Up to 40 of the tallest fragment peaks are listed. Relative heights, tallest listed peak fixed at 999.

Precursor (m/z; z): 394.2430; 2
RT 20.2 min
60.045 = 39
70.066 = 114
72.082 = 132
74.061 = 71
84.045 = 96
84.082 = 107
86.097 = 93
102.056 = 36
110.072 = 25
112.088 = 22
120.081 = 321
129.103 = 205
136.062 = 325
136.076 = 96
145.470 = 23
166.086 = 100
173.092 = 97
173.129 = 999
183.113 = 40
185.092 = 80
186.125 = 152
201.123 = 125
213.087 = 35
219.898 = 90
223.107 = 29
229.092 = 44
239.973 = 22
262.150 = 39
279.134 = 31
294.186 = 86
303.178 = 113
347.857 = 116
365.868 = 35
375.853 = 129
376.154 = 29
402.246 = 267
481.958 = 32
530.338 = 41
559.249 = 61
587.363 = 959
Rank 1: TVGKVAGR 80%; else TVGKRNL 15%
Neutral mass: 786.471 Da
Fragment matches (first sequence):
mz,ion
173.129,a2
587.363,y6
402.246,y4
186.125,int GK
72.082,Imm-V
201.123,b2
303.178,y3
84.082,Imm-K-NH3
294.186,y6^2+
74.061,a1
530.338,y5
183.113,b2-H2O
112.088,Imm-R-NH3

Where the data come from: The sample was taken from Homo sapiens. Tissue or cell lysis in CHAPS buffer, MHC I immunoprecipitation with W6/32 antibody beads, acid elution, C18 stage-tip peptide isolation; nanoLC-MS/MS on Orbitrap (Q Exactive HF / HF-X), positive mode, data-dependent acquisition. Conditions of this sample: extract: MHC class I immunoprecipitated peptides. These peptides were analyzed without prior protease digestion.